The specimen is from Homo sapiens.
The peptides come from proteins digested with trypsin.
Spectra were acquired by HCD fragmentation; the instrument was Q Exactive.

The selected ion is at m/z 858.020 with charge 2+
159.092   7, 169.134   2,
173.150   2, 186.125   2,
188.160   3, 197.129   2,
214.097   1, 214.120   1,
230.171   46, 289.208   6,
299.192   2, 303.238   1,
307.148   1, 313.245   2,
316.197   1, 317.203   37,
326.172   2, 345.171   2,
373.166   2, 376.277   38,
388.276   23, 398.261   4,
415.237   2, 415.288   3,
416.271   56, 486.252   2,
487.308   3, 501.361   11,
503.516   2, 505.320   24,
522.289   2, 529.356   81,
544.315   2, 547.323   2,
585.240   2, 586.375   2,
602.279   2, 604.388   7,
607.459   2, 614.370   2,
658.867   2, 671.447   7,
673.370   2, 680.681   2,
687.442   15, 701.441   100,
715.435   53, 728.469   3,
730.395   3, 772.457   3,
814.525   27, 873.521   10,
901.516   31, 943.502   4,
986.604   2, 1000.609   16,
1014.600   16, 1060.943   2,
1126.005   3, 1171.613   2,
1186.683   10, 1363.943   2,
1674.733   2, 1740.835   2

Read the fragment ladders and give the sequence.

In neutral form, the 2+ precursor at m/z 858.020 has a mass of 1714.025 Da.

The y series is read from the C-terminus and starts from water plus a proton (19.018):
y1 376.277: +357.259 = K(+229.16)
y2 505.320: +129.043 = E
y3 604.388: +99.068 = V
y4 701.441: +97.053 = P
y5 814.525: +113.084 = L/I
y6 1000.609: +186.084 = W
y7 1186.683: +186.074 = W
From: last y ion; to: whole peptide (MH+); difference: 528.35 = unidentified residues

Take a proton (1.007) as the start and read the b series from the N-terminus:
b1 317.203: +316.196 = S with the terminal +229.16
b2 416.271: +99.068 = V
b3 529.356: +113.085 = L/I
b4 715.435: +186.079 = W
b5 901.516: +186.081 = W
b6 1014.600: +113.084 = L/I

The peptide matched here is [TMT6plex]-SVLWWLPVEK[TMT6plex]; its mass is calculated as 1714.022 Da. Caveat: nothing in these steps tells L from I.

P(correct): 0.99
Ions assigned: 159.092 -> imm. W, 169.134 -> internal PV-CO, 197.129 -> internal PV, 230.171 -> intact tag, 289.208 -> a1, 317.203 -> b1, 326.172 -> internal PVE, 345.171 -> internal WW-CO, 373.166 -> internal WW, 376.277 -> y1, 388.276 -> a2, 398.261 -> b2-H2O, 416.271 -> b2, 486.252 -> internal LWW, 487.308 -> y2-H2O, 501.361 -> a3, 505.320 -> y2, 529.356 -> b3, 586.375 -> y3-H2O, 604.388 -> y3, 687.442 -> a4, 701.441 -> y4, 715.435 -> b4, 814.525 -> y5, 873.521 -> a5, 901.516 -> b5, 986.604 -> a6, 1000.609 -> y6, 1014.600 -> b6, 1186.683 -> y7